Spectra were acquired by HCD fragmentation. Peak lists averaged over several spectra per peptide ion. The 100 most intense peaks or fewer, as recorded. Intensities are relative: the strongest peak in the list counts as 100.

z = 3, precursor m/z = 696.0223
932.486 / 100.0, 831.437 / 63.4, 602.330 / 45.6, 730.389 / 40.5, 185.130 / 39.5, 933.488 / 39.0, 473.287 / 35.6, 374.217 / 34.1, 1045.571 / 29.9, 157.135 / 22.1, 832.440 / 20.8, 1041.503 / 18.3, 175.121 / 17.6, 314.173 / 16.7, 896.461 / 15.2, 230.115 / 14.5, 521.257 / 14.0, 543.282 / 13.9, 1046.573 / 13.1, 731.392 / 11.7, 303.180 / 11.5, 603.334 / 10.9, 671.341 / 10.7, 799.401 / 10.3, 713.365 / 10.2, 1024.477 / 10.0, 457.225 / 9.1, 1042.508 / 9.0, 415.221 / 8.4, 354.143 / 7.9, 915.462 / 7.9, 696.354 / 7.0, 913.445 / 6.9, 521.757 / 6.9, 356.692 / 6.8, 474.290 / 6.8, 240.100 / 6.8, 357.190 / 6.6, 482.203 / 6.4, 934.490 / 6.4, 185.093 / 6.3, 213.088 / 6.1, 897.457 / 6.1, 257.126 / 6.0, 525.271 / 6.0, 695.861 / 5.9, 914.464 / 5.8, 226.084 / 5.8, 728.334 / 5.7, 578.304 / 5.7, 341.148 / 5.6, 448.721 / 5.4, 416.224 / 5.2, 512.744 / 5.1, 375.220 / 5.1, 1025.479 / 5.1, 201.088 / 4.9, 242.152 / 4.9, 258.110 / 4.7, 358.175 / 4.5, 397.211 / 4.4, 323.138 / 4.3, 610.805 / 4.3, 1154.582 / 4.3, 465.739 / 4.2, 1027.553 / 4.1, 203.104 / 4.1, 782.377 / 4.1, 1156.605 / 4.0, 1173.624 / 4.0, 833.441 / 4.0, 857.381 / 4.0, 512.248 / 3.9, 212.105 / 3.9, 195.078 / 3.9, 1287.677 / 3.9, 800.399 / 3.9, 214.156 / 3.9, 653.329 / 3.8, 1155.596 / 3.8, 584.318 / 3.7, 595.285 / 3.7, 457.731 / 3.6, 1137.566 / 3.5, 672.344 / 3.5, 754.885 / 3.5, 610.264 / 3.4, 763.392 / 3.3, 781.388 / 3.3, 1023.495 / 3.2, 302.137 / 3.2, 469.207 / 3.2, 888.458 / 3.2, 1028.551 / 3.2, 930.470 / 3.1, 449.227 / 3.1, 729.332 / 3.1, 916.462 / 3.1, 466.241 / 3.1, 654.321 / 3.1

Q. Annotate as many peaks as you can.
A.
- 175.12: y1 +R
- 303.18: y2 +Q
- 374.22: y3 +A
- 473.29: y4 +V
- 602.33: y5 +E
- 730.39: y6 +Q
- 831.44: y7 +T
- 932.49: y8 +T
- 1045.57: y9 +L
- 1173.62: y10 +Q
- 1287.68: y11 +N
- 185.13: b2 +LA
- 314.17: b3 +E
- 415.22: b4 +T
- 543.28: b5 +Q
- 671.34: b6 +Q
- 799.40: b7 +Q
- 913.45: b8 +N
- 1041.50: b9 +Q
- 1154.58: b10 +L
- 584.32: y5-H2O
- 713.37: y6-NH3
- 356.69: y6-H2O^2
- 915.46: y8-NH3
- 1027.55: y9-H2O
- 1156.61: y10-NH3
- 763.39: y13-H2O^2
- 397.21: b4-H2O
- 525.27: b5-H2O
- 653.33: b6-H2O
- 781.39: b7-H2O
- 782.38: b7-NH3
- 1023.50: b9-H2O
- 1024.48: b9-NH3
- 1137.57: b10-NH3
- 157.14: a2
- 185.09: internal-TT-H2O
- 201.09: internal-AE
- 203.10: internal-TT
- 212.11: internal-TQ-H2O
- 214.16: internal-QL-CO
- 230.12: internal-TQ
- 240.10: internal-QE-H2O
- 242.15: internal-QL
- 257.13: internal-QQ
- 258.11: internal-QE
- 302.14: internal-AET
- 358.18: internal-TQQ
- 375.22: y3 M+1
- 474.29: y4 M+1
- 603.33: y5 M+1
- 654.32: b6-H2O M+1
- 672.34: b6 M+1
- 731.39: y6 M+1
- 800.40: b7 M+1
- 832.44: y7 M+1
- 833.44: y7 M+2
- 914.46: b8 M+1
- 916.46: y8-NH3 M+1
- 933.49: y8 M+1
- 934.49: y8 M+2
- 1025.48: b9-NH3 M+1
- 1028.55: y9-H2O M+1
- 1042.51: b9 M+1
- 1046.57: y9 M+1
- 1155.60: b10 M+1

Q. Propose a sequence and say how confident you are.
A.
* LAETQQQNQLTTQEVAQR (prob. 0.99)

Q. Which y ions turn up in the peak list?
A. y1, y2, y3, y4, y5, y6, y7, y8, y9, y10 and y11.

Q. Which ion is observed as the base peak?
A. The identity of the m/z 932.486 peak is y8: the last 8 residues (TTQEVAQR), charge 1+.

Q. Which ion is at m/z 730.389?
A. m/z 730.389, ion y6, the last 6 residues (QEVAQR), charge 1+.

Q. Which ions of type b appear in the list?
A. b2, b3, b4, b5, b6, b7, b8, b9 and b10.